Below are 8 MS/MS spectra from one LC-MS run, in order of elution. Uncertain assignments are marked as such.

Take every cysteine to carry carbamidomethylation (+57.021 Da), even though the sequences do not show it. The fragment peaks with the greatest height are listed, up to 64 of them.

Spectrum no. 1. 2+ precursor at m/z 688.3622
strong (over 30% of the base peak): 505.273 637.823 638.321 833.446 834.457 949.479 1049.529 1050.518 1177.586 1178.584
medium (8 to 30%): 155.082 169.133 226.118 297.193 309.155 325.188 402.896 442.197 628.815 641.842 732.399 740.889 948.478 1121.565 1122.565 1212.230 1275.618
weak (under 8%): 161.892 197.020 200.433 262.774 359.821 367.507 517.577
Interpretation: VPGATDTNITQTR at M+2 (0.90)
Peak assignments: y4+ at 505.273, y6+ at 732.399, y7+ at 833.446, y8+ at 948.478, y9+ at 1049.529, y11+ at 1177.586, y12++ at 637.823, b4+ at 325.188, y12-H2O++ at 628.815, a2+ at 169.133, a4+ at 297.193, PGA internal at 226.118, PGATD internal at 442.197, y12++ M+1 at 638.321, y7+ M+1 at 834.457, y8+ M+1 at 949.479, y11+ M+1 at 1178.584

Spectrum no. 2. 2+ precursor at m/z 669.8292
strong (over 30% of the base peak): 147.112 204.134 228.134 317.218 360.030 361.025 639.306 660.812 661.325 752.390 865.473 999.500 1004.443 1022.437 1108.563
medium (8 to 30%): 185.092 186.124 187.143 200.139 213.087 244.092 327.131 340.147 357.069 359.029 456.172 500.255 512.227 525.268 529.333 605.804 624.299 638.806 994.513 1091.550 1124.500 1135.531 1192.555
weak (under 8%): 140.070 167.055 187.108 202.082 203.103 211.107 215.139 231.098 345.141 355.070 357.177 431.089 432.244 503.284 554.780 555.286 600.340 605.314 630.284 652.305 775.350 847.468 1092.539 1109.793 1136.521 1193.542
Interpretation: ETNEILNADLGK, carrying a sodium ion in place of a proton (+21.982 Da) at an undetermined site (0.90)
Peak assignments: y1+ at 147.112, y2+ at 204.134, y3+ at 317.218, y5+ at 525.268, y6+ at 639.306, y7+ at 752.390, y8+ at 865.473, y9+ at 994.513, y10+ at 1108.563, y10++ at 554.780, y11++ at 605.314, b2+ at 231.098, b3+ at 345.141, b9+ at 1022.437, b10+ at 1135.531, b11+ at 1192.555, y2-H2O+ at 186.124, y2-NH3+ at 187.108, y8-H2O+ at 847.468, y10-NH3+ at 1091.550, b2-H2O+ at 213.087, b3-H2O+ at 327.131, b4-H2O+ at 456.172, b9-H2O+ at 1004.443, a2+ at 203.103, parent-H2O++ at 660.812, parent-NH3++ at 661.325, LN-CO internal at 200.139, LN internal at 228.134, NE internal at 244.092, NEI internal at 357.177, y10++ M+1 at 555.286

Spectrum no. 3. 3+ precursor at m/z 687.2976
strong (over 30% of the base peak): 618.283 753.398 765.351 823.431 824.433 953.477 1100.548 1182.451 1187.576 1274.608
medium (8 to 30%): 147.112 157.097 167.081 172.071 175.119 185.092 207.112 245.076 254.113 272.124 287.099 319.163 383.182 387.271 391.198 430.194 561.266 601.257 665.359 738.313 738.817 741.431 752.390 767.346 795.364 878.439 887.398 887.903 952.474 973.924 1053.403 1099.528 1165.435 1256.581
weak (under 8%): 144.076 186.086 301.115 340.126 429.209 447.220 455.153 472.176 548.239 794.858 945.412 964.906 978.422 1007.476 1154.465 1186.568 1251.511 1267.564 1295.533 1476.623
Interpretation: NGDGQITTEDELFGNQGDK and a sodium ion in place of a proton (+21.982 Da), position not fixed by the fragments (0.90)
Peak assignments: y1+ at 147.112, y3+ at 319.163, y4+ at 447.220, y5+ at 561.266, y6+ at 618.283, y7+ at 765.351, y7++ at 383.182, y8+ at 878.439, y9+ at 1007.476, y13++ at 738.313, y14++ at 794.858, y16++ at 887.398, b2+ at 172.071, b3+ at 287.099, b5+ at 472.176, b10+ at 1053.403, b11+ at 1182.451, b12+ at 1295.533, y4-H2O+ at 429.209, y4-NH3+ at 430.194, y6-NH3+ at 601.257, y18-NH3++ at 964.906, b5-NH3+ at 455.153, b11-NH3+ at 1165.435, a2+ at 144.076, DGQ internal at 301.115, y13++ M+1 at 738.817, y14++ M+1 at 795.364, y16++ M+1 at 887.903

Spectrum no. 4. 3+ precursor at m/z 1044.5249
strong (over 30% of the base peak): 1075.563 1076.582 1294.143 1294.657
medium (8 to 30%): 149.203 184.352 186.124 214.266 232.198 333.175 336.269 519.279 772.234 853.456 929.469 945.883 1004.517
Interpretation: WGDGKPVICQDFITSHTIATSPTVSVGEK at M+1 (0.60)
Peak assignments: y3+ at 333.175, y5+ at 519.279, y10+ at 1004.517, y11+ at 1075.563, y24++ at 1294.143, b8+ at 853.456, y18-NH3++ at 929.469, GK internal at 186.124

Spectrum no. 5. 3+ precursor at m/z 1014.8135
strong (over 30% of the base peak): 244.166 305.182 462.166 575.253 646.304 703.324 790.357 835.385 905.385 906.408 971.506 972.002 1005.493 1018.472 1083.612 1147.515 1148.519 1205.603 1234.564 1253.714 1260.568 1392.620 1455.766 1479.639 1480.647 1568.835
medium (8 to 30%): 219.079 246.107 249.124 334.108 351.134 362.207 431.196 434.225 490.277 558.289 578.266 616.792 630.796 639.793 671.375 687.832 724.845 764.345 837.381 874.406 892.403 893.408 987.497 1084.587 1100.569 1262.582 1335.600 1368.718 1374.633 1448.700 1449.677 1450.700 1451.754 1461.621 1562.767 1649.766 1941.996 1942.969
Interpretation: SPVM(+15.99)FWAGLDGTLGISGTSELDSGPDESAK at M+2 (0.99)
Peak assignments: y3+ at 305.182, y4+ at 434.225, y6+ at 646.304, y7+ at 703.324, y8+ at 790.357, y9+ at 905.385, y10+ at 1018.472, y11+ at 1147.515, y12+ at 1234.564, y13+ at 1335.600, y14+ at 1392.620, y15+ at 1479.639, y17+ at 1649.766, b4+ at 431.196, b5+ at 578.266, b6+ at 764.345, b7+ at 835.385, b8+ at 892.403, b9+ at 1005.493, b14+ at 1448.700, y15-H2O+ at 1461.621, b8-H2O+ at 874.406, b12-H2O+ at 1260.568, SGT internal at 246.107, b8+ M+1 at 893.408, y11+ M+1 at 1148.519, y15+ M+1 at 1480.647

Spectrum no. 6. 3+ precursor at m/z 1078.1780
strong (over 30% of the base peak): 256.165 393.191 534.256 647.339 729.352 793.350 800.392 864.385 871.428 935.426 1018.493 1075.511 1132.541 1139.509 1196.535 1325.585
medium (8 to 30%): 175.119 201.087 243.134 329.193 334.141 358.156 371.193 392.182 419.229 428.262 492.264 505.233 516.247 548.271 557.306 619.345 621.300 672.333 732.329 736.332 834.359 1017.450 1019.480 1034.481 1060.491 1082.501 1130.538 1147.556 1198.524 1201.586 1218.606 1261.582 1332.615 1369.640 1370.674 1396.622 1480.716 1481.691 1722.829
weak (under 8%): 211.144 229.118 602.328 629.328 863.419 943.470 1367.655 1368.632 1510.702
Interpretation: AALYDISENGLAFDLELAEGGFAAGDEVAM(+15.99)R at M+1 (0.99)
Peak assignments: y1+ at 175.119, y3+ at 393.191, y4+ at 492.264, y5+ at 621.300, y6+ at 736.332, y7+ at 793.350, y8+ at 864.385, y9+ at 935.426, y10+ at 1082.501, y11+ at 1139.509, y12+ at 1196.535, y13+ at 1325.585, y14+ at 1396.622, b3+ at 256.165, b4+ at 419.229, b5+ at 534.256, b6+ at 647.339, b8+ at 863.419, b10+ at 1034.481, b11+ at 1147.556, b12+ at 1218.606, b14+ at 1480.716, b16+ at 1722.829, y3-CH4SO+ at 329.193, y4-CH4SO+ at 428.262, y5-CH4SO+ at 557.306, y6-CH4SO+ at 672.333, y7-CH4SO+ at 729.352, y8-CH4SO+ at 800.392, y9-CH4SO+ at 871.428, y10-CH4SO+ at 1018.493, y11-CH4SO+ at 1075.511, y12-CH4SO+ at 1132.541, y13-CH4SO+ at 1261.582, y14-CH4SO+ at 1332.615, b5-H2O+ at 516.247, b6-H2O+ at 629.328, b10-NH3+ at 1017.450, b11-NH3+ at 1130.538, b12-NH3+ at 1201.586, a6+ at 619.345, AE internal at 201.087, DI internal at 229.118, LE internal at 243.134, AFD internal at 334.141, LAEG internal at 371.193, LYD internal at 392.182, FDLE internal at 505.233

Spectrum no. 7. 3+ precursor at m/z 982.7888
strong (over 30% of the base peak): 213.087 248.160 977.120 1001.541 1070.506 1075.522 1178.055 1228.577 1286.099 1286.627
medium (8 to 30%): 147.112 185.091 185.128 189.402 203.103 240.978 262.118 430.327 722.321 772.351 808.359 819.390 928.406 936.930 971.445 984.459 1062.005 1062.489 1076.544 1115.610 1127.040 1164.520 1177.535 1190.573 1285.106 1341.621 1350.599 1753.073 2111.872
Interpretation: ETFNTTIQELQQALTDAQQELEETK with a calcium ion in place of two protons (+37.947 Da); the site is not settled (0.40)
Peak assignments: y1+ at 147.112, y2+ at 248.160, y9+ at 1075.522, y10+ at 1190.573, y18++ at 1070.506, y19++ at 1127.040, y20++ at 1177.535, y22++ at 1285.106, b2-H2O+ at 213.087, a2+ at 203.103, parent-NH3+++ at 977.120

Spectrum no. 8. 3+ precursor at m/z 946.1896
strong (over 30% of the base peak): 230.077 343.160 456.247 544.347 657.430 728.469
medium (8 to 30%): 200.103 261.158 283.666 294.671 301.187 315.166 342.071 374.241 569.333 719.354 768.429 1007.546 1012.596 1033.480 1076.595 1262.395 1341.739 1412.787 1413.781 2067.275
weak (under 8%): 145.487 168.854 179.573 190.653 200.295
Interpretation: N(+0.98)NILLQAGTSVLAQANSQANVALGLLNK (0.45) or NN(+0.98)ILLQAGTSVLAQANSQANVALGLLNK (0.40)
Same sequence; the site is what is uncertain.
Peak assignments for the leading candidate: y2+ at 261.158, y3+ at 374.241, y5+ at 544.347, y6+ at 657.430, y7+ at 728.469, y13+ at 1341.739, y14+ at 1412.787, b2+ at 230.077, b3+ at 343.160, b4+ at 456.247, b5+ at 569.333, b7+ at 768.429, a3+ at 315.166, QA internal at 200.103, y14+ M+1 at 1413.781

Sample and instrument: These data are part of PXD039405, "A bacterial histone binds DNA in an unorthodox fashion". Proteins were subjected to digestion with trypsin. Frag. method: HCD.